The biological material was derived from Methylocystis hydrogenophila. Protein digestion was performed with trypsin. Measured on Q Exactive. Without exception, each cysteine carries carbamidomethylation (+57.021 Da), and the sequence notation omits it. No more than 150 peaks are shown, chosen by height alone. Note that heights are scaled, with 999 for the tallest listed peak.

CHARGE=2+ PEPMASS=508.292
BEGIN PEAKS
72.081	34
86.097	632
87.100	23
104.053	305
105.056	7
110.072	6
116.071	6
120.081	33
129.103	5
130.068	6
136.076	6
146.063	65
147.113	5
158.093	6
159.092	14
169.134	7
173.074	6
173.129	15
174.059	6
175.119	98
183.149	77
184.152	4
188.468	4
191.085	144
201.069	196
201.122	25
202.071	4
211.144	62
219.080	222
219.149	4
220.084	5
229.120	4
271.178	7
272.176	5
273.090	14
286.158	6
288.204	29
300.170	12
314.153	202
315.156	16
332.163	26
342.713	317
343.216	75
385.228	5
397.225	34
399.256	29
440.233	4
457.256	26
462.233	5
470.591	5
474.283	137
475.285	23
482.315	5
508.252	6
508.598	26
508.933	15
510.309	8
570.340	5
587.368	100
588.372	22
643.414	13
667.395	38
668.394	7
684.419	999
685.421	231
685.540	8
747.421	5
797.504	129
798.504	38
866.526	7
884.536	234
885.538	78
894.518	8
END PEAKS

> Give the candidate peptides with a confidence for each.
MSLPLWLR
Match confidence: almost certain

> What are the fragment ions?
y_1 175.119
y_2 288.204
y_3 474.283
y_4 587.368
y_5 684.419
y_5^2+ 342.713
y_6 797.504
y_6^2+ 399.256
y_7 884.536
b_2 219.080
b_3 332.163
y_1-NH3 158.093
y_2-NH3 271.178
y_3-NH3 457.256
y_4-NH3 570.340
y_5-NH3 667.395
y_7-H2O 866.526
b_2-H2O 201.069
b_3-H2O 314.153
a_2 191.085
internal SL-CO 173.129
internal LP-CO 183.149
internal SL 201.122
internal LP 211.144
internal LW-CO 272.176
internal LW 300.170
internal PLW 397.225
internal LPLW 510.309
immonium L/I 86.097
immonium M 104.053
immonium W 159.092
immonium L/I iso1 87.100
immonium M iso1 105.056
internal LP-CO iso1 184.152
b_2-H2O iso1 202.071
b_2 iso1 220.084
b_3-H2O iso1 315.156
y_5^2+ iso1 343.216
y_3 iso1 475.285
y_4 iso1 588.372
y_5-NH3 iso1 668.394
y_5 iso1 685.421
y_6 iso1 798.504
y_7 iso1 885.538

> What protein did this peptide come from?
Carbamoyltransferase (F7D13_08330, A0ABX6EJJ1, Methylocystis rosea), residues 93 to 100 (not unique: other genes encoding it, 1).

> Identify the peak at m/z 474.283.
Assignment for m/z 474.283: y_3, i.e. the last 3 residues (WLR), charge 1+.

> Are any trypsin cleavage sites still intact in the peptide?
The peptide contains none.